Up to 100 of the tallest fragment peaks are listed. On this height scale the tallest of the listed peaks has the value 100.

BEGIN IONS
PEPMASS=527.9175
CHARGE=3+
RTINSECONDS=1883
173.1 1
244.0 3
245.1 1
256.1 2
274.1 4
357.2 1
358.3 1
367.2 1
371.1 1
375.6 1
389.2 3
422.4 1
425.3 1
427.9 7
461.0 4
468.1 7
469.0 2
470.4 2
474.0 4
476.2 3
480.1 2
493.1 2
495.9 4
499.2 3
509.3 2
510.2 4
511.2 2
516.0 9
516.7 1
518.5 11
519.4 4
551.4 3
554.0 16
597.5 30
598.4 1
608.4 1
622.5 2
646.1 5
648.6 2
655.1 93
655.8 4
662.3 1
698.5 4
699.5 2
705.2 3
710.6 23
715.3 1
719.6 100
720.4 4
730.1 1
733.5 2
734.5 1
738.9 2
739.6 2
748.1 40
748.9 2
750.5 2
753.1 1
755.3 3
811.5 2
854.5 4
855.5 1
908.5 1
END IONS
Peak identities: y4 551.4, y5 622.5, y6 750.5, y8^2+ 461.0, y9^2+ 518.5, y10^2+ 554.0, y11^2+ 597.5, y12^2+ 655.1, y13^2+ 719.6, y14^2+ 748.1, b3 274.1, b4 389.2, b5 476.2, b11^2+ 516.0, y13-18^2+ 710.6
Putative IDs:
1) SGEDSADAVQAEFKK	high
Molecular formula: C66H104N18O27 | Calculated monoisotopic mass: 1580.7318 Da | Explained intensity: 75% | Stretches of unproven order: A8-V9, E12-K15

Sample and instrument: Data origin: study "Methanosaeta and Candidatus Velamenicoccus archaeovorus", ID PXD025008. Conditions of this sample: run type: fraction series; organism: Methanosaeta and Candidatus Velamenicoccus archaeovorus (enrichment culture); material: cells; medium: methanogenic medium with limonene as carbon source; fraction: gel slice 01. Enzyme used for proteolysis: trypsin. The instrument was LTQ Orbitrap Velos, and the fragmentation method was CID. Fragment m/z values are accurate only to about 0.5.